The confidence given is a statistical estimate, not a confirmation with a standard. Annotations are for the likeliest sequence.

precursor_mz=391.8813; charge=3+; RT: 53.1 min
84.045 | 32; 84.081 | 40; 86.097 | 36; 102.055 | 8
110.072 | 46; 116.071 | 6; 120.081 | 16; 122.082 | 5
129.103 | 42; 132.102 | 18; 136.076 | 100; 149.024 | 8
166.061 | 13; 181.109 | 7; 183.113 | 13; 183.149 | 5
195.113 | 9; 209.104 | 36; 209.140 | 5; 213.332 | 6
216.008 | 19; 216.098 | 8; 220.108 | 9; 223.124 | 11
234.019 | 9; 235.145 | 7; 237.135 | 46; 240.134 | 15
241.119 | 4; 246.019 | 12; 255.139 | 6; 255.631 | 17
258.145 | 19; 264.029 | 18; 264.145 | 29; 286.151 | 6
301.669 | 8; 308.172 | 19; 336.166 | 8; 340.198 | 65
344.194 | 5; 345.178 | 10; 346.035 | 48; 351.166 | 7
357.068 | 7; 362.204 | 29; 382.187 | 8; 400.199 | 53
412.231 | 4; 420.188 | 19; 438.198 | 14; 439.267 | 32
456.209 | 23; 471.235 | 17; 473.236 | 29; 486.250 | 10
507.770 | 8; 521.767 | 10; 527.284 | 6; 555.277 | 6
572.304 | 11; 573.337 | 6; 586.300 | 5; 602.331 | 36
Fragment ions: 132.102 (y(1)); 340.198 (y(3)); 439.267 (y(4)); 602.331 (y(5)); 301.669 (y(5)^2); 258.145 (b(2)); 345.178 (b(3)); 473.236 (b(4)); 572.304 (b(5)); 486.250 (b(8)^2); 521.767 (b(9)^2); 240.134 (b(2)-18); 241.119 (b(2)-17); 456.209 (b(4)-17); 555.277 (b(5)-17); 181.109 (internal-HA-28); 209.104 (internal-HA); 209.140 (internal-VH-28); 216.098 (internal-SQ); 237.135 (internal-VH); 308.172 (internal-VHA); 400.199 (internal-YVH); 471.235 (internal-YVHA); 84.045 (immonium E-18); 84.081 (immonium K-17); 86.097 (immonium L/I); 102.055 (immonium E); 110.072 (immonium H); 136.076 (immonium Y)
Sequence: KESQVYVHAL
Confidence in the match: almost certain
PTMs: none; Molecular formula: C53H84N14O16; Calculated mass: 1172.6190 Da; Bond coverage: 8 of 9; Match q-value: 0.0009; Protein match: Antizyme inhibitor 1 (AZIN1, O14977); Order taken from the database: K1-E2

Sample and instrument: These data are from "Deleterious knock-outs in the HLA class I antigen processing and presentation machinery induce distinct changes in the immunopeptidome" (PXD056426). The material is from Homo sapiens. Recorded for this sample: strain: HAP1; material: cultured cells; extract: HLA class I immunopeptides (W6/32 immunoprecipitation). Keep in mind that nobody digested this sample with a protease before measuring it. Fragmentation by HCD; spectra measured on Q Exactive HF.